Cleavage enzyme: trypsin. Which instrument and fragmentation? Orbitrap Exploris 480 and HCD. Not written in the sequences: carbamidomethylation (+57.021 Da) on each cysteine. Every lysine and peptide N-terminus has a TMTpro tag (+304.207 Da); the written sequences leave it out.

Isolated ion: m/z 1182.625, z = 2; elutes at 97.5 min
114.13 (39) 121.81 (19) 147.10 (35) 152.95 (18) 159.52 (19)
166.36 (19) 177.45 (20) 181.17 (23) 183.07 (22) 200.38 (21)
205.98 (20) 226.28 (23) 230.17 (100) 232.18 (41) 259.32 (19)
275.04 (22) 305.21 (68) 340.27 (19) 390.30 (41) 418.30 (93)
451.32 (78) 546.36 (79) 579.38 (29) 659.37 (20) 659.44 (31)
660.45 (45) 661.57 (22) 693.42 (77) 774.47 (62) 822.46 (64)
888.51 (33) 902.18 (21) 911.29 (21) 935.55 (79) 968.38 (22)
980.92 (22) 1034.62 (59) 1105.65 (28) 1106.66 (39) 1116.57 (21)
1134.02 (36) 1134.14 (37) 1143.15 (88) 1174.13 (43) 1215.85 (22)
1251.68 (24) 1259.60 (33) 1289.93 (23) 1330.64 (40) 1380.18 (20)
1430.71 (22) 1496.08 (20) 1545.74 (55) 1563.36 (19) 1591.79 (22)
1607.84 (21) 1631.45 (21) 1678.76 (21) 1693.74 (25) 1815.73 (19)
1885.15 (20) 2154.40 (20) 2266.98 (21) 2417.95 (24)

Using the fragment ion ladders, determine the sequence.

Since the precursor at m/z 1182.625 has charge 2+, its neutral mass is 2363.235 Da.

y series from the C-terminal end, starting value H2O + H+ (19.018):
y1 451.32: +432.30 = K(+304.21)
y2 579.38: +128.06 = Q
y3 693.42: +114.04 = N
y4 822.46: +129.04 = E
y5 935.55: +113.09 = L/I
y6 1034.62: +99.07 = V
y7 1105.65: +71.03 = A
From the last y ion to the whole peptide (MH+): 1258.59 = an open gap

b-ion ladder, read starting at the N-terminus, from a single proton (1.007):
b1 418.30: +417.29 = L/I with the terminal +304.21
b2 546.36: +128.06 = Q
b3 659.44: +113.08 = L/I
b4 774.47: +115.03 = D
b5 888.51: +114.04 = N
b ion 1259.60: +371.09 = an open gap
b ion 1330.64: +71.04 = A

That gives LQLDN[371.09]AVLENQK; these steps do not settle the rest. Mass does not tell L from I, so L stands for either.

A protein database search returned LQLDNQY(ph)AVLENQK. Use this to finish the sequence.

371.09 = QY(ph) (calculated 371.088)
The peptide's calculated mass is 2363.238 Da.

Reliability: very strong
Matched peaks: 305.21 is whole tag, 390.30 is a1, 418.30 is b1, 451.32 is y1, 546.36 is b2, 579.38 is y2, 659.44 is b3, 693.42 is y3, 774.47 is b4, 822.46 is y4, 888.51 is b5, 935.55 is y5, 1034.62 is y6, 1105.65 is y7, 1259.60 is b7, 1330.64 is b8